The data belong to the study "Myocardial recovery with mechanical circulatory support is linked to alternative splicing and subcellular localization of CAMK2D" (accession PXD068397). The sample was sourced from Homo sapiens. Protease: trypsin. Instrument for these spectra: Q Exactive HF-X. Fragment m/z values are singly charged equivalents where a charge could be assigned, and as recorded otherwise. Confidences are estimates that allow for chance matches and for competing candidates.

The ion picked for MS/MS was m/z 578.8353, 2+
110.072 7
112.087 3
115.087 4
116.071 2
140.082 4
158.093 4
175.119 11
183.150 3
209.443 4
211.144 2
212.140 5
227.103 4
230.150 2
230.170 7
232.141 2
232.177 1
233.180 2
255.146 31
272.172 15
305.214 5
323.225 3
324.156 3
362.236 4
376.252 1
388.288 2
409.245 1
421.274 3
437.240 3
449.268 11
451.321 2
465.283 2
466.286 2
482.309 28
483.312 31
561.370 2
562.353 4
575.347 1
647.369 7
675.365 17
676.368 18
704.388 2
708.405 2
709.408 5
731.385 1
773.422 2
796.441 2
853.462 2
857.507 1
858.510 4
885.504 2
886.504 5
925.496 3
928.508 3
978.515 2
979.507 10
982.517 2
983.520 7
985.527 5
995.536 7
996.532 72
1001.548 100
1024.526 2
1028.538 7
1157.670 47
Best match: [TMTpro]-GSPEPLPR [0.95]
Modifications: a TMTpro tag on the N-terminus
Calculated mass: 1155.6573 Da
Mass error: -1.0 ppm
Backbone bonds with an ion: 5 of 7
Protein match: PGC-1 and ERR-induced regulator in muscle protein 1 (PERM1, Q5SV97)
Residues: 632-639
Organism: Homo sapiens
Measured neutral mass: 1155.656 Da
Peak annotations: 255.146 -> y2-NH3; 482.309 -> y4; 675.365 -> b4; 272.172 -> y2; 175.119 -> y1; 449.268 -> b2; 647.369 -> a4; 305.214 -> whole tag; 158.093 -> y1-NH3; 362.236 -> b1; 112.087 -> immonium R-NH3; 421.274 -> a2; 437.240 -> internal-PEPL; 324.156 -> internal-PEP; 708.405 -> y6; 465.283 -> y4-NH3; 885.504 -> b6; 857.507 -> a6